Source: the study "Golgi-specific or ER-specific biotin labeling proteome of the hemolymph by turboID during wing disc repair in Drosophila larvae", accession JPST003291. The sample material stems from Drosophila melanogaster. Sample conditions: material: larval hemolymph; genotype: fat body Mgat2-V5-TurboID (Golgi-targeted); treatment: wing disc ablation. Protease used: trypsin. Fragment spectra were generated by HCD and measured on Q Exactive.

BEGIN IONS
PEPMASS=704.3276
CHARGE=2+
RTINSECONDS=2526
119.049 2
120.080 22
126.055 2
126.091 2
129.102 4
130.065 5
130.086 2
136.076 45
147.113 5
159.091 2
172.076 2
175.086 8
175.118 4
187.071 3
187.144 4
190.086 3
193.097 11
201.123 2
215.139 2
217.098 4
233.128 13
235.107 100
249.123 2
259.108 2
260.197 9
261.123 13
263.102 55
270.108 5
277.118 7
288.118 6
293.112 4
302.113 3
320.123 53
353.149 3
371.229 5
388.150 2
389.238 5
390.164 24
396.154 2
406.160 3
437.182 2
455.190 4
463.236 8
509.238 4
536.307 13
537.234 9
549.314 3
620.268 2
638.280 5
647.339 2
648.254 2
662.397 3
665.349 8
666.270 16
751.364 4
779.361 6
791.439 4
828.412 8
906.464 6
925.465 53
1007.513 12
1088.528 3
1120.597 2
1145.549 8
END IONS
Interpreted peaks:
  120.08 imm. F
  129.10 y1-18
  130.09 y1-17
  136.08 imm. Y
  147.11 y1
  233.13 internal YP-28
  235.11 a2
  249.12 internal EF-28
  259.11 internal EF-18
  260.20 y2
  261.12 internal YP
  263.10 b2
  277.12 internal EF
  293.11 internal YE
  302.11 b3-18
  320.12 b3
  371.23 y3-18
  388.15 internal EFE-18
  389.24 y3
  390.16 internal PYE
  406.16 internal EFE
  463.24 y7^2+
  536.31 y4
  537.23 internal PYEF
  647.34 y5-18
  665.35 y5
  779.36 internal PYEFEL
  828.41 y6
  925.47 y7
  1088.53 y8
  1145.55 y9
Matches:
- DFGYPYEFELK, high, 99%
Mods: none | Chemical formula: C69H90N12O20 | Bond coverage: 9 of 10 | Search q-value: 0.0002 | Species: Drosophila melanogaster | Observed mass: 1406.641 Da